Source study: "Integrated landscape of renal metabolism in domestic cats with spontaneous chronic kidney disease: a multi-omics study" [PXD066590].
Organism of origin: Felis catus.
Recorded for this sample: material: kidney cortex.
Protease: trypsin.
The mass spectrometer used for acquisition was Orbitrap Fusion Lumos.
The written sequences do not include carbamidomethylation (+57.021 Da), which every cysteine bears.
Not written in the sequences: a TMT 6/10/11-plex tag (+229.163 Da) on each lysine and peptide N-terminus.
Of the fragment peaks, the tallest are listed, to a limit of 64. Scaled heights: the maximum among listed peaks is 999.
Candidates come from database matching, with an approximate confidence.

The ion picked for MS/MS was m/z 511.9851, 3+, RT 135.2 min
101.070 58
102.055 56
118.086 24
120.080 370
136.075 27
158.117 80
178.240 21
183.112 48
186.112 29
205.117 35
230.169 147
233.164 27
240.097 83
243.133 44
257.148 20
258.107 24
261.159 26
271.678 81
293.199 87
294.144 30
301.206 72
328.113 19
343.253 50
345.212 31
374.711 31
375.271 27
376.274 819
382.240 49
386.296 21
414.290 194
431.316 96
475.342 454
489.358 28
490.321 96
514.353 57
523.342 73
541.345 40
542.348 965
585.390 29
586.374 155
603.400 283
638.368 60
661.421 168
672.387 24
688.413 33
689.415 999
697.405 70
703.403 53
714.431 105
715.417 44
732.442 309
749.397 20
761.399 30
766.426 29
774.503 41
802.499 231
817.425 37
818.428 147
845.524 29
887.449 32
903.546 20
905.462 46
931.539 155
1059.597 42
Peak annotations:
ion	m/z
y1 +K	376.274
y2 +V	475.342
y3 +Q	603.400
y4 +E	732.442
y5 +L	845.524
b1 +A	301.206
b2 +L	414.290
b3 +Q	542.348
b4 +F	689.415
b5 +L	802.499
b6 +E	931.539
b7 +Q	1059.597
y3-H2O	585.390
y3-NH3	586.374
y4-H2O	714.431
y4-NH3	715.417
b4-NH3	672.387
a2	386.296
a3	514.353
a4	661.421
a5	774.503
a6	903.546
FL-CO internal	233.164
EQ-H2O internal	240.097
LE internal	243.133
EQ internal	258.107
FL internal	261.159
immonium Q	101.070
immonium E	102.055
immonium F	120.080
cleaved tag	230.169
Call: ALQFLEQVK [99%]
Modified residues: only the fixed ones
Precursor error: +0.2 ppm
Cleavages seen: 8 of 8
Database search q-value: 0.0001
Source protein: Chaperonin containing TCP1 subunit 6A (CCT6A, A0ABI7XM07)
Neutral mass: 1532.933 Da